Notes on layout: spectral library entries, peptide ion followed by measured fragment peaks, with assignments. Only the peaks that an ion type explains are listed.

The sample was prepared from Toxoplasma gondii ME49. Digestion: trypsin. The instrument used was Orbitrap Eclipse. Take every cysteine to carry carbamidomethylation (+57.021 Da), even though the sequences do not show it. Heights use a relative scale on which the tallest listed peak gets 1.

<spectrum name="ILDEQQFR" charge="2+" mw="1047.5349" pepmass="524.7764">
<mz>86.10 120.08 175.12 199.18 227.18 322.19 450.25 578.30 689.34 707.35 804.36 822.37 935.46</mz>
<intensity>0.76 0.04 0.10 0.35 0.09 0.04 0.05 0.11 0.03 0.19 0.03 1.00 0.38</intensity>
<ion>"immonium L/I" "immonium F" "y1" "a2" "b2" "y2" "y3" "y4" "y5-H2O" "y5" "y6-H2O" "y6" "y7"</ion>
</spectrum>
Reliability: 99%

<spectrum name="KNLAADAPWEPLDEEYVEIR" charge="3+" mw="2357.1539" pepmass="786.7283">
<mz>136.08 159.09 175.12 288.20 326.17 516.31 631.81 679.38 684.37 808.42 937.46 1052.49 1096.54 1165.58 1262.63 1263.63</mz>
<intensity>1.00 0.30 0.52 0.19 0.17 0.31 0.23 0.30 0.34 0.34 0.35 0.63 0.28 0.17 0.74 0.98</intensity>
<ion>"immonium Y" "immonium W" "y1" "y2" "internal PLD" "y4" "y10^2+" "y5" "b7" "y6" "y7" "y8" "b10" "y9" "y10" "y10 M+1"</ion>
</spectrum>
Reliability: 99%